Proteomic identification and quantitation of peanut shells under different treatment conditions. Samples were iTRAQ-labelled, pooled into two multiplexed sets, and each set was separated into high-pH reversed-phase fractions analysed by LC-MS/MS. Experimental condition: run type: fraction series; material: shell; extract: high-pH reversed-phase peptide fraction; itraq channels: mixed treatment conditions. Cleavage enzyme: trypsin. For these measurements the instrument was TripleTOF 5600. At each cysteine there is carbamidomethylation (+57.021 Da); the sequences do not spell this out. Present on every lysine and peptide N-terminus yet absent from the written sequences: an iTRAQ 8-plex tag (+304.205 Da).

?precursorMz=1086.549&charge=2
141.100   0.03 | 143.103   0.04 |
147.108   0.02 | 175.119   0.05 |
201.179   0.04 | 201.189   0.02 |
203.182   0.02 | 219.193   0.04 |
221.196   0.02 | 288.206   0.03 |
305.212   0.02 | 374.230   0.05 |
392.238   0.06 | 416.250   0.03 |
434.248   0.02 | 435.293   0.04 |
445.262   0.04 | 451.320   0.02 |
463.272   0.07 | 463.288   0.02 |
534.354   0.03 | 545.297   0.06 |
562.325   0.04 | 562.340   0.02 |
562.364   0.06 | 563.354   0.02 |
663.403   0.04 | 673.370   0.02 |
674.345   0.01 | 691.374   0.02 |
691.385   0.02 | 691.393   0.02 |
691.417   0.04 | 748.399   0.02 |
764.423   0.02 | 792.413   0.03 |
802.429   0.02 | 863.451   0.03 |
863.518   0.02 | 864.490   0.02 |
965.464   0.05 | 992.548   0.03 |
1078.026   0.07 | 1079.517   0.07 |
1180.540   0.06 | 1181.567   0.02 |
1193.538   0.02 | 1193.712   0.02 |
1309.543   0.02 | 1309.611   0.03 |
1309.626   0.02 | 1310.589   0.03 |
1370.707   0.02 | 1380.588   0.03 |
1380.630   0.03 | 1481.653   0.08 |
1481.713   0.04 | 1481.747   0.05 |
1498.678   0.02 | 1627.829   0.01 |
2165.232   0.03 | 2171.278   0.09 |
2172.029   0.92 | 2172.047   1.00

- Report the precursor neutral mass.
  2171.083 Da; that is (m/z − 1.00728) times 2.

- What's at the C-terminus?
  It is arginine (R).

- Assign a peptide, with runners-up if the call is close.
  SAVETAETNYQEEQIR (almost certain, 99%)

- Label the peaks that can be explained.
  175.12 (y_1) | 288.21 (y_2) | 545.30 (y_4) | 674.35 (y_5) | 965.46 (y_7) | 1079.52 (y_8) | 1180.54 (y_9) | 1309.61 (y_10) | 1380.63 (y_11) | 1481.71 (y_12) | 392.24 (b_1) | 463.29 (b_2) | 562.34 (b_3) | 691.39 (b_4) | 673.37 (b_4-H2O) | 435.29 (a_2) | 534.35 (a_3) | 1078.03 (precursor-NH3²⁺) | 305.21 (whole tag)